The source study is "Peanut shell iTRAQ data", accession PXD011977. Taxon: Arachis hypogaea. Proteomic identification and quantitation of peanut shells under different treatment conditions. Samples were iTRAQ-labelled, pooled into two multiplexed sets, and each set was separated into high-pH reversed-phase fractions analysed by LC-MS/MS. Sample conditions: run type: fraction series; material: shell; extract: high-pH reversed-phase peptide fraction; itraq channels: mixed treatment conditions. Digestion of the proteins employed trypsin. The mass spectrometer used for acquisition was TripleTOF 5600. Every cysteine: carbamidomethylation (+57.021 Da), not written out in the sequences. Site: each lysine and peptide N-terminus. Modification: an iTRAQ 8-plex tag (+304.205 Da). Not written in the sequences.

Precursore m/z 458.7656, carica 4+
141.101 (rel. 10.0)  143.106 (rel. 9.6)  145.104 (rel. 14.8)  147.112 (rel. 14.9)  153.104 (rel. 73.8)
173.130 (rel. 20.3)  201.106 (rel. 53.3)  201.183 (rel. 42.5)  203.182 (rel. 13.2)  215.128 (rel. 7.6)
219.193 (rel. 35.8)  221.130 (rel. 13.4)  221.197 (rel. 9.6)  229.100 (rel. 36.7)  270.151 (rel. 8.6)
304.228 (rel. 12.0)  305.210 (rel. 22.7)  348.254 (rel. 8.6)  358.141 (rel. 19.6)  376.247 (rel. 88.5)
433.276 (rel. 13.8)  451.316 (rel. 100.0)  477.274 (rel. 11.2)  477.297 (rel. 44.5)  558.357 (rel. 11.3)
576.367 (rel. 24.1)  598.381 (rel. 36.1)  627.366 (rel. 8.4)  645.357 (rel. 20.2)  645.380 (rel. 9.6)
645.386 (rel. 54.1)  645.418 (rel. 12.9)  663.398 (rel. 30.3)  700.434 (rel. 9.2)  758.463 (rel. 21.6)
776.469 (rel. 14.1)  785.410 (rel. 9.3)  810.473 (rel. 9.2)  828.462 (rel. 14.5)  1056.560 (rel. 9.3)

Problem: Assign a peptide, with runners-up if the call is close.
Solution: ATVSLPMETFK, 90%

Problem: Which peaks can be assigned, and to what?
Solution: 201.106 -> PM-CO internal, 229.100 -> PM internal, 305.210 -> tag ion, 348.254 -> a1, 358.141 -> PME internal, 376.247 -> b1, 451.316 -> y1, 477.297 -> b2, 558.357 -> b3-H2O, 576.367 -> b3, 598.381 -> y2, 645.386 -> b4-H2O, 663.398 -> b4, 758.463 -> b5-H2O, 776.469 -> b5, 810.473 -> y4-H2O, 828.462 -> y4, 1056.560 -> y6

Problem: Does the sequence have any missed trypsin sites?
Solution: Zero missed sites.